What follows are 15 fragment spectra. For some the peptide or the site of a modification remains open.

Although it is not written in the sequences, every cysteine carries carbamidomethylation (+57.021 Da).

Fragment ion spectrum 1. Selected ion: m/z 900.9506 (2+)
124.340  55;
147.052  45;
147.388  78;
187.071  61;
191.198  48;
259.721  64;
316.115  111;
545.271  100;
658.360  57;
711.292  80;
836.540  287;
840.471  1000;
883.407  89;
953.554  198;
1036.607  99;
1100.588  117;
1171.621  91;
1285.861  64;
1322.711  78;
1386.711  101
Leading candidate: GEEVSQAM(ox)IPVQAQAAR [fairly high, 90%]
Modifications: oxidation on M8
Monoisotopic mass: 1799.8836 Da
Error: +1.7 ppm
Intensity explained: 62%
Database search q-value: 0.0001
Stretches of unproven order: G1-E2, S5-Q6, P10-R17
Peak assignments:
mz,ion
187.071,b2+
316.115,b3+
840.471,y8+
953.554,y9+
1100.588,y10+
1171.621,y11+
1322.711,y13-CH4SO+
1386.711,y13+

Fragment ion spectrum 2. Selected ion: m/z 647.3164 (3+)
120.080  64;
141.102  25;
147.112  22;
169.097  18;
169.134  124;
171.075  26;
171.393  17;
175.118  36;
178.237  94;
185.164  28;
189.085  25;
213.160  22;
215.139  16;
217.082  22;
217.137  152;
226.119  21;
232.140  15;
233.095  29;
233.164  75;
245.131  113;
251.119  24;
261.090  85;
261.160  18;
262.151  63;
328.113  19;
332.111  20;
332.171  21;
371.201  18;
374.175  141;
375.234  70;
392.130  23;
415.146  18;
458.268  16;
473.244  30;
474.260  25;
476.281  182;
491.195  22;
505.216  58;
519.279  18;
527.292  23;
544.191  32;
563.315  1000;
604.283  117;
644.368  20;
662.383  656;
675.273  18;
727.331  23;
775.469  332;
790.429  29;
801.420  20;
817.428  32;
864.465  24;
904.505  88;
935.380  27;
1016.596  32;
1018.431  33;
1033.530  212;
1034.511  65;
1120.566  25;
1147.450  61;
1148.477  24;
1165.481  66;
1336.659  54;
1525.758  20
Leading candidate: LMEMVSEDTELVSTLSR [high, 99%]
Modifications: none
Monoisotopic mass: 1938.9278 Da
Error: -0.2 ppm
Intensity explained: 74%
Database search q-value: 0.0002
Stretches of unproven order: L1-M2, S6-E7
Peak assignments:
mz,ion
171.075,int ST-H2O
175.118,y1+
185.164,int LV-CO
189.085,int ST
213.160,int LV
215.139,int TL
217.082,int SE
217.137,a2+
233.095,int ME-CO
245.131,b2+
261.090,int ME
262.151,y2+
332.111,int SED
374.175,b3+
375.234,y3+
392.130,int MEM
458.268,y4-H2O+
476.281,y4+
505.216,b4+
563.315,y5+
604.283,b5+
644.368,y6-H2O+
662.383,y6+
775.469,y7+
904.505,y8+
935.380,b8+
1018.431,b9-H2O+
1120.566,y10+
1147.450,b10-H2O+
1165.481,b10+
1336.659,y12+

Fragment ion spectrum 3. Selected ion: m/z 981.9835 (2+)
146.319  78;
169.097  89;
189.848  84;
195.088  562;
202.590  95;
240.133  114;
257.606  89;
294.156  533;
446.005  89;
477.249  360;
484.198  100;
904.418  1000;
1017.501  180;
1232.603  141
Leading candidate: PAASFGSISQLPGTGDCGIK [fairly high, 90%]
Modifications: only the fixed ones
Monoisotopic mass: 1961.9517 Da
Error: +0.4 ppm
Intensity explained: 54%
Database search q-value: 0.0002
From protein: poly(A)-specific ribonuclease (LOC113508331, A0A7E5X3Y1)
Stretches of unproven order: P1-A2, S4-I8, S9-Q10, P12-D16, C17-K20
Peak assignments:
mz,ion
169.097,b2+
240.133,b3+
477.249,y4+
904.418,y9+
1017.501,y10+
1232.603,y12+

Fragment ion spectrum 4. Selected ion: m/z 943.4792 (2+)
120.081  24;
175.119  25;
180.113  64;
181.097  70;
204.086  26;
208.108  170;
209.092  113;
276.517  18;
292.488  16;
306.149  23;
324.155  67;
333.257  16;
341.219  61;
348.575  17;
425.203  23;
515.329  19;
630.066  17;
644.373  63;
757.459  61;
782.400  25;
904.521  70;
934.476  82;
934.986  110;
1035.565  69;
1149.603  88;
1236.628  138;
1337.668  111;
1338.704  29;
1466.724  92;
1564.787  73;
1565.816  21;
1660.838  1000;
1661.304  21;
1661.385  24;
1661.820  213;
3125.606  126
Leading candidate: QPPPETSNMFIEVLQR [high, 99%]
Modifications: none
Monoisotopic mass: 1884.9404 Da
Error: +1.8 ppm
Intensity explained: 76%
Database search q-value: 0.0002
Stretches of unproven order: Q1-P2, V13-Q15
Peak assignments:
mz,ion
120.081,F immonium
175.119,y1+
208.108,b2-H2O+
209.092,b2-NH3+
306.149,b3-NH3+
324.155,int PPE
341.219,int VLQ
425.203,int PPET
515.329,y4+
644.373,y5+
757.459,y6+
782.400,y13++
904.521,y7+
934.476,precursor-H2O++
934.986,precursor-H2O++ isotope
1035.565,y8+
1149.603,y9+
1236.628,y10+
1337.668,y11+
1466.724,y12+
1660.838,y14+

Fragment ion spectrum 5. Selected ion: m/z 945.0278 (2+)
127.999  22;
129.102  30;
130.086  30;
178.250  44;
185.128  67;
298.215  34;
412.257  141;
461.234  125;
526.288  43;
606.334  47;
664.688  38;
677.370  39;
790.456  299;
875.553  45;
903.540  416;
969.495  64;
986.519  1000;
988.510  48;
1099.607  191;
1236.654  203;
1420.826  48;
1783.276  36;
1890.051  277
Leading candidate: LALNLQHIPSLLDNAEK [fairly high, 90%]
Modifications: none
Monoisotopic mass: 1888.0418 Da
Error: -0.4 ppm
Intensity explained: 80%
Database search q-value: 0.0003
From protein: Ankyrin repeat and MYND domain-containing protein 2 (LOC113491766, A0A7E5V8W6)
Stretches of unproven order: L1-A2, L5-Q6, P9-D13, N14-K17
Peak assignments:
mz,ion
129.102,y1-H2O+
130.086,y1-NH3+
185.128,b2+
298.215,b3+
412.257,b4+
461.234,y4+
526.288,int PSLLD
790.456,b7+
903.540,b8+
969.495,y9-NH3+
986.519,y9+
1099.607,y10+
1236.654,y11+

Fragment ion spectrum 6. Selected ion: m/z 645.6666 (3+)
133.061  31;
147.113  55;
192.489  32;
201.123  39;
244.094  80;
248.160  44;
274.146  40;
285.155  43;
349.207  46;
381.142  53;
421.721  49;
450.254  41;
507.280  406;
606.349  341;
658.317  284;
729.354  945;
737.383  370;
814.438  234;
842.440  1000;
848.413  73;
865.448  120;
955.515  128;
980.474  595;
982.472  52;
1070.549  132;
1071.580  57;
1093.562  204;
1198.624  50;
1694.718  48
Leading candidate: DRDGTIALLDQMVGTTTK [high, 99%]
Modifications: none
Monoisotopic mass: 1933.9779 Da
Error: +0.0 ppm
Intensity explained: 93%
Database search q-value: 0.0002
From protein: Branchpoint-bridging protein (LOC118270041, A0A9R0EC58)
Stretches of unproven order: D1-I6
Peak assignments:
mz,ion
147.113,y1+
244.094,int DQ
248.160,y2+
349.207,y3+
421.721,b8++
450.254,y4+
507.280,y5+
606.349,y6+
658.317,b6+
729.354,b7+
737.383,y7+
814.438,a8+
842.440,b8+
848.413,y8-NH3+
865.448,y8+
955.515,b9+
980.474,y9+
1070.549,b10+
1093.562,y10+
1198.624,b11+

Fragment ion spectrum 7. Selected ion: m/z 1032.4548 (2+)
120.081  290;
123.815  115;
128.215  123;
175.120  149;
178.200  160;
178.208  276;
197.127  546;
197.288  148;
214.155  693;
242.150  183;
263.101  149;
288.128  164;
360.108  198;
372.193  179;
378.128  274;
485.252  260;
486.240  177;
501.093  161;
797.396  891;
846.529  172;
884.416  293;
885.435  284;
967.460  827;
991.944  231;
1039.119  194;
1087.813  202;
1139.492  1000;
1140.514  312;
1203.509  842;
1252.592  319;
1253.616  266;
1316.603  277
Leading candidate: QLFDDELGDM(ox)SPSQFYR [fairly high, 90%]
Modifications: oxidation on M10
Monoisotopic mass: 2062.8942 Da
Error: +0.4 ppm
Intensity explained: 56%
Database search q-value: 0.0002
From protein: Uncharacterized protein LOC113500711 (LOC113500711, A0A7E5W9S7)
Stretches of unproven order: Q1-L2, F3-E6, G8-M10, P12-Q14, F15-Y16
Peak assignments:
mz,ion
120.081,F immonium
175.120,y1+
214.155,a2+
242.150,b2+
263.101,int FD
372.193,b3-NH3+
378.128,int FDD
485.252,y3+
486.240,b4-H2O+
797.396,y6+
884.416,y7+
967.460,y8-CH4SO+
1203.509,y10+
1252.592,y11-CH4SO+
1316.603,y11+

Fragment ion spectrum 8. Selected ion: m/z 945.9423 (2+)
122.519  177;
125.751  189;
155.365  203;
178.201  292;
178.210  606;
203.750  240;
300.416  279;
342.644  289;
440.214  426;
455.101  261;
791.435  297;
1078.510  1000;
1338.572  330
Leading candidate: DPLNLMEPLDNAEYEK [low, 60%]
Peak assignments:
mz,ion
440.214,b4+
1078.510,y9+
1338.572,y11+

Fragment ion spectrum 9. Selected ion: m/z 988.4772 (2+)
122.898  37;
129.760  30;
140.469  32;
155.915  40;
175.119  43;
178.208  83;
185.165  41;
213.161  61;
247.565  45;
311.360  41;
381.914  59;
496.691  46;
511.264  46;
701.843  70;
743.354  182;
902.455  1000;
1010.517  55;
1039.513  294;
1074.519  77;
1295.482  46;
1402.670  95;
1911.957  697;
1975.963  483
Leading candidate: LVVDM(ox)PEHHPGNLGGTMR [fairly high, 90%]
Modifications: oxidation on M5
Monoisotopic mass: 1974.9404 Da
Error: -0.3 ppm
Intensity explained: 60%
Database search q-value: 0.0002
From protein: CTP synthase (LOC113507725, A0A7E5X1B5)
Stretches of unproven order: L1-V2, V3-M5, P6-H8, P10-M17
Peak assignments:
mz,ion
175.119,y1+
185.165,a2+
213.161,b2+
701.843,y13++
902.455,y9+
1039.513,y10+
1074.519,b9+
1402.670,y13+
1975.963,precursor+

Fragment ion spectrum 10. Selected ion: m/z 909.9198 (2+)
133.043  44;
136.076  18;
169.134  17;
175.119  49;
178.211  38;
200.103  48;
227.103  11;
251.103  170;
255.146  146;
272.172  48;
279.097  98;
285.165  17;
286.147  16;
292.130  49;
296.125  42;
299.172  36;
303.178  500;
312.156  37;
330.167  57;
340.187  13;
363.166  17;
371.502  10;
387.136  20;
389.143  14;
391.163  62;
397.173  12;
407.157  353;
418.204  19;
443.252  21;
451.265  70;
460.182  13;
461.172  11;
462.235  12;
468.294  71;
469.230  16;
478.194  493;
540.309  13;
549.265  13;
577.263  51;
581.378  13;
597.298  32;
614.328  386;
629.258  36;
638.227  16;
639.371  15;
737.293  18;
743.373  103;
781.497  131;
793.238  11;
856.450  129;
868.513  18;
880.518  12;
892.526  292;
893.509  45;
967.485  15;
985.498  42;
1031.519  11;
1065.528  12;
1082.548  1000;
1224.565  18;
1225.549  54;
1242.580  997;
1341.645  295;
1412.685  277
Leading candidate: DYQAVCPELEPVDQR [high, 99%]
Modifications: only the fixed ones
Monoisotopic mass: 1817.8254 Da
Error: -0.2 ppm
Intensity explained: 82%
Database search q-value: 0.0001
From protein: REST corepressor 3 isoform X1 (LOC113495715, A0A7E5VQ39)
Stretches of unproven order: D1-Y2, P11-V12
Peak assignments:
mz,ion
133.043,C(cam) immonium
136.076,Y immonium
175.119,y1+
200.103,int QA
227.103,int PE
251.103,a2+
279.097,b2+
285.165,y2-H2O+
286.147,y2-NH3+
292.130,int YQ
299.172,int QAV
303.178,y2+
312.156,int PVD
340.187,int PEL
363.166,int YQA
387.136,int CPE
389.143,b3-H2O+
407.157,b3+
418.204,y3+
460.182,b4-H2O+
461.172,b4-NH3+
462.235,int YQAV
469.230,int PELE
478.194,b4+
549.265,a5+
577.263,b5+
597.298,y5-NH3+
614.328,y5+
737.293,b6+
743.373,y6+
856.450,y7+
967.485,y8-H2O+
985.498,y8+
1065.528,y9-NH3+
1082.548,y9+
1224.565,y10-H2O+
1225.549,y10-NH3+
1242.580,y10+
1341.645,y11+
1412.685,y12+

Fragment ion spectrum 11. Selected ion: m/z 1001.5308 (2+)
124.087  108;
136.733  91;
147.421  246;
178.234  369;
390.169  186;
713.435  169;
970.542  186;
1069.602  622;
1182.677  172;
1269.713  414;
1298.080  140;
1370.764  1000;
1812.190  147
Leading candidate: IEM(ox)EITSLVEQNPTLLR [fairly high, 90%]
Modifications: oxidation on M3
Monoisotopic mass: 2001.0452 Da
Error: +0.9 ppm
Intensity explained: 71%
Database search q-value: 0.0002
Stretches of unproven order: I1-M3, E4-I5, E10-Q11, N12-R17
Peak assignments:
mz,ion
390.169,b3+
713.435,y6+
970.542,y8+
1069.602,y9+
1182.677,y10+
1269.713,y11+
1370.764,y12+

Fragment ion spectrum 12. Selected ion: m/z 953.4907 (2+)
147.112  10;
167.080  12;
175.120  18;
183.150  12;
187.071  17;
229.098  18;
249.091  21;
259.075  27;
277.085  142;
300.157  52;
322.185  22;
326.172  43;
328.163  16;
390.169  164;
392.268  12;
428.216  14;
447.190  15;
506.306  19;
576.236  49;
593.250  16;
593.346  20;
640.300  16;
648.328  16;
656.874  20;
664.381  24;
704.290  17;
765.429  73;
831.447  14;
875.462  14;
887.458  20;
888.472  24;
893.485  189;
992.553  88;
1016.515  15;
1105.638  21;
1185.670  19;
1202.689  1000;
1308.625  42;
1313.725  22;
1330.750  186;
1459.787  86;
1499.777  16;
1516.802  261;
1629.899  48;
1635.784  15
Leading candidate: M(ox)ELGEQPLVQTASAIFR [high, 99%]
Modifications: oxidation on M1
Monoisotopic mass: 1904.9666 Da
Error: +0.1 ppm
Intensity explained: 91%
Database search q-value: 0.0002
From protein: proteasome endopeptidase complex (LOC113492907, A0A7E5VDS5)
Stretches of unproven order: M1-E2, A14-I15
Peak assignments:
mz,ion
175.120,y1+
187.071,int GE
249.091,a2+
259.075,b2-H2O+
277.085,b2+
300.157,int ELG
322.185,y2+
326.172,b3-CH4SO+
390.169,b3+
428.216,int LGEQ
447.190,b4+
506.306,y4+
576.236,b5+
593.346,y5+
656.874,y12-H2O++
664.381,y6+
704.290,b6+
765.429,y7+
875.462,y8-H2O+
893.485,y8+
992.553,y9+
1105.638,y10+
1185.670,y11-NH3+
1202.689,y11+
1313.725,y12-NH3+
1330.750,y12+
1459.787,y13+
1499.777,y14-NH3+
1516.802,y14+
1629.899,y15+

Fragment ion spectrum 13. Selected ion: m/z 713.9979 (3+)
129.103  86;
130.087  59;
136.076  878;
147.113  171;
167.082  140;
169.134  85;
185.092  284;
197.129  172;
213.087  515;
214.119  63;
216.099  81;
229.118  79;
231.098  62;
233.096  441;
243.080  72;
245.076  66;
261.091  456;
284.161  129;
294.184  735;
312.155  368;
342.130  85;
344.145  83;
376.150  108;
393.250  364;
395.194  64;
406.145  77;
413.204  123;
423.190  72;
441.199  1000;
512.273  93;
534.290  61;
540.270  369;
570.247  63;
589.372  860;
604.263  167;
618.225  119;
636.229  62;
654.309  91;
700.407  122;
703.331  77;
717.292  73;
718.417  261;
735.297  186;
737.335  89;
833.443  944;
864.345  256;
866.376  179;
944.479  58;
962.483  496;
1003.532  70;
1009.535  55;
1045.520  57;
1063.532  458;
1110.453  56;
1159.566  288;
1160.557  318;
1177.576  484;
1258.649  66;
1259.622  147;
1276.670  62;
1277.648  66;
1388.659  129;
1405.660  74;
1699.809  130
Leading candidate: EMYPDVEVNTEDEPVVFK [high, 99%]
Modifications: none
Monoisotopic mass: 2138.9718 Da
Error: +0.0 ppm
Intensity explained: 87%
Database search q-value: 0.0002
From protein: Ubiquitin carboxyl-terminal hydrolase 14 (LOC113503276, A0A7E5WJN0)
Stretches of unproven order: E1-M2, Y3-D5, P14-V15
Peak assignments:
mz,ion
129.103,y1-H2O+
130.087,y1-NH3+
136.076,Y immonium
147.113,y1+
185.092,int PD-CO
197.129,y3++
213.087,int PD
214.119,int VN
216.099,int NT
229.118,int VE
231.098,int TE
233.096,a2+
243.080,b2-H2O+
245.076,int ED
261.091,b2+
294.184,y2+
312.155,int PDV
342.130,int DEP
344.145,int DVE
376.150,int YPD
393.250,y3+
406.145,b3-H2O+
441.199,int PDVE
540.270,int PDVEV
589.372,y5+
618.225,b5-H2O+
636.229,b5+
654.309,int PDVEVN
700.407,y6-H2O+
717.292,b6-H2O+
718.417,y6+
735.297,b6+
833.443,y7+
864.345,b7+
944.479,y8-H2O+
962.483,y8+
1045.520,y9-H2O+
1063.532,y9+
1159.566,y10-H2O+
1160.557,y10-NH3+
1177.576,y10+
1259.622,y11-NH3+
1388.659,y12-NH3+
1699.809,y15-NH3+

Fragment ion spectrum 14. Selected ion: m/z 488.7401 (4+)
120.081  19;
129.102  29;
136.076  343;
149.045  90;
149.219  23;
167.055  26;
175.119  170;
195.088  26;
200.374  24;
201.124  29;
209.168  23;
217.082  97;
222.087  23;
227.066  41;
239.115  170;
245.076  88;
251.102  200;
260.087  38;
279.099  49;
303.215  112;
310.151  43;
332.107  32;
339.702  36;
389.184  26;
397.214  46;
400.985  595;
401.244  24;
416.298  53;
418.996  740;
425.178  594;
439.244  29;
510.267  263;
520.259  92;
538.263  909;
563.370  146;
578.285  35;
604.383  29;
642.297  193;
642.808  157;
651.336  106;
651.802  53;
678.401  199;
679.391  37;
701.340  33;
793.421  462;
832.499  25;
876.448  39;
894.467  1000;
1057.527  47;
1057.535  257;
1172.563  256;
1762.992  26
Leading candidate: THADIIEDYTDDFIKR [high, 99%]
Modifications: none
Monoisotopic mass: 1950.9323 Da
Error: -0.5 ppm
Intensity explained: 72%
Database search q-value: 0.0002
From protein: Uridine 5'-monophosphate synthase (LOC113492106, A0A7E5VAA5)
Stretches of unproven order: T1-H2, I6-E7
Peak assignments:
mz,ion
120.081,F immonium
136.076,Y immonium
175.119,y1+
217.082,int TD
227.066,int ED-H2O
239.115,b2+
245.076,int ED
251.102,int DY-CO
279.099,int DY
303.215,y2+
310.151,b3+
332.107,int TDD
339.702,y5++
397.214,y6++
416.298,y3+
425.178,b4+
510.267,a5+
520.259,b5-H2O+
538.263,b5+
563.370,y4+
642.297,y10-H2O++
678.401,y5+
793.421,y6+
894.467,y7+
1057.535,y8+
1172.563,y9+

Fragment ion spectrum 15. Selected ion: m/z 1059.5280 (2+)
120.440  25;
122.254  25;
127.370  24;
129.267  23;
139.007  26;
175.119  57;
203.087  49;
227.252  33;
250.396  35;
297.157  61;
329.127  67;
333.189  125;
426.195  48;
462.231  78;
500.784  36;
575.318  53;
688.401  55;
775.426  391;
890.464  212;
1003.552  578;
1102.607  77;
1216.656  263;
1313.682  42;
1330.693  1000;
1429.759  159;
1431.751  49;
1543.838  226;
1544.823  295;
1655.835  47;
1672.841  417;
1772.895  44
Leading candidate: MAGSVENVNNVLDSLLESAR [high, 99%]
Modifications: none
Monoisotopic mass: 2117.0423 Da
Error: -0.4 ppm
Intensity explained: 84%
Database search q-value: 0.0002
Stretches of unproven order: M1-A2, G3-V5, S18-A19
Peak assignments:
mz,ion
175.119,y1+
203.087,b2+
329.127,b4-H2O+
333.189,y3+
462.231,y4+
575.318,y5+
688.401,y6+
775.426,y7+
890.464,y8+
1003.552,y9+
1102.607,y10+
1216.656,y11+
1313.682,y12-NH3+
1330.693,y12+
1429.759,y13+
1543.838,y14+
1655.835,y15-NH3+
1672.841,y15+

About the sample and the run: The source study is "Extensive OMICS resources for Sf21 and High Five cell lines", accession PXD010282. The study's record names Spodoptera frugiperda and Trichoplusia ni. Cleaved with trypsin. Multiply charged fragments may be listed at their singly charged m/z, since the data were charge-deconvoluted.